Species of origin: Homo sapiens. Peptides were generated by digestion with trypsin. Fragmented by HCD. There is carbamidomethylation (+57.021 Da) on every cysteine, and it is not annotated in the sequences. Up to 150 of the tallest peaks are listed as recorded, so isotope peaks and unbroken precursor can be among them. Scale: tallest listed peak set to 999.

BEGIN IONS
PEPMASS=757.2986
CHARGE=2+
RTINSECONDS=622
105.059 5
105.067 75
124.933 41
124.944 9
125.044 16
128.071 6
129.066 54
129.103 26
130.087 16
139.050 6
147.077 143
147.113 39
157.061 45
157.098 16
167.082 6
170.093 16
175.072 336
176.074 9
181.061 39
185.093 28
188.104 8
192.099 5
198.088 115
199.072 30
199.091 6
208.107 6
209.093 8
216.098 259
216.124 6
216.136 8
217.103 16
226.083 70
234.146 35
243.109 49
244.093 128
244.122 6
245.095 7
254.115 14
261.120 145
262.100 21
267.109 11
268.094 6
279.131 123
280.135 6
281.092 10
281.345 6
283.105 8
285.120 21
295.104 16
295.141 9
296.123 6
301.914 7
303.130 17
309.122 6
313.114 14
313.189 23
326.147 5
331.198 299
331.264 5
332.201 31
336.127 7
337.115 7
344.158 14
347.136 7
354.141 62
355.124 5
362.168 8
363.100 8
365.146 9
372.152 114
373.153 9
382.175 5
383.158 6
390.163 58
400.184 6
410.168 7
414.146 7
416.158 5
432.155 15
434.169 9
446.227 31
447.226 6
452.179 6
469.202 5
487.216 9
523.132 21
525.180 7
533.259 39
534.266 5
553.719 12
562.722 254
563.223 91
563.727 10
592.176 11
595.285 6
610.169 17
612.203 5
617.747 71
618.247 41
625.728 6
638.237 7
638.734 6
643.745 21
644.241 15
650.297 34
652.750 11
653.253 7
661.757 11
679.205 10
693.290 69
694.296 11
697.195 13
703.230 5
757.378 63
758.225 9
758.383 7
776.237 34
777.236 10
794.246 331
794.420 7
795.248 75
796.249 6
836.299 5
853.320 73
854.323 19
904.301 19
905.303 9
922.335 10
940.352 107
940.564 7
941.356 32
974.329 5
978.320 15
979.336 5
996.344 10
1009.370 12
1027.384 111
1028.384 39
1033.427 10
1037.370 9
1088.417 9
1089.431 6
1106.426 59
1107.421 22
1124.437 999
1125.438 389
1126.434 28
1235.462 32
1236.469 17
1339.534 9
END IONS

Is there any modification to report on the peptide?
Modifications to report: none.

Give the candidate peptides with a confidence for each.
1. SSSQPSSCCSDPSK (very high, 99%)

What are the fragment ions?
147.113 y1+ | 234.146 y2+ | 331.198 y3+ | 446.227 y4+ | 533.259 y5+ | 693.290 y6+ | 853.320 y7+ | 940.352 y8+ | 1027.384 y9+ | 1124.437 y10+ | 562.722 y10++ | 1339.534 y12+ | 175.072 b2+ | 390.163 b4+ | 487.216 b5+ | 129.103 y1-H2O+ | 130.087 y1-NH3+ | 216.136 y2-H2O+ | 313.189 y3-H2O+ | 836.299 y7-NH3+ | 922.335 y8-H2O+ | 1009.370 y9-H2O+ | 1106.426 y10-H2O+ | 553.719 y10-H2O++ | 1235.462 y11-NH3+ | 617.747 y11-H2O++ | 661.757 y12-NH3++ | 157.061 b2-H2O+ | 244.093 b3-H2O+ | 372.152 b4-H2O+ | 469.202 b5-H2O+ | 147.077 a2+ | 362.168 a4+ | 157.098 internal-PS-CO | 167.082 internal-PS-H2O | 185.093 internal-PS | 188.104 internal-SQ-CO | 198.088 internal-SQ-H2O | 216.098 internal-SQ | 285.120 internal-SSQ-H2O | 303.130 internal-SSQ | 363.100 internal-CSD | 400.184 internal-SSQP | 432.155 internal-PSSC | 523.132 internal-CCSD | 176.074 b2+ isotope | 199.091 internal-SQ-H2O isotope | 217.103 internal-SQ isotope | 245.095 b3-H2O+ isotope | 332.201 y3+ isotope | 373.153 b4-H2O+ isotope | 447.226 y4+ isotope | 534.266 y5+ isotope | 563.223 y10++ isotope | 563.727 y10++ 2nd isotope | 618.247 y11-H2O++ isotope | 694.296 y6+ isotope | 854.323 y7+ isotope | 941.356 y8+ isotope | 1028.384 y9+ isotope | 1107.421 y10-H2O+ isotope | 1125.438 y10+ isotope | 1126.434 y10+ 2nd isotope | 1236.469 y11-NH3+ isotope

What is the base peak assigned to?
m/z: 1124.437 | Ion: y10+ | Description: the last 10 residues (PSSCCSDPSK), charge 1+

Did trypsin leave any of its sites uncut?
Zero missed sites.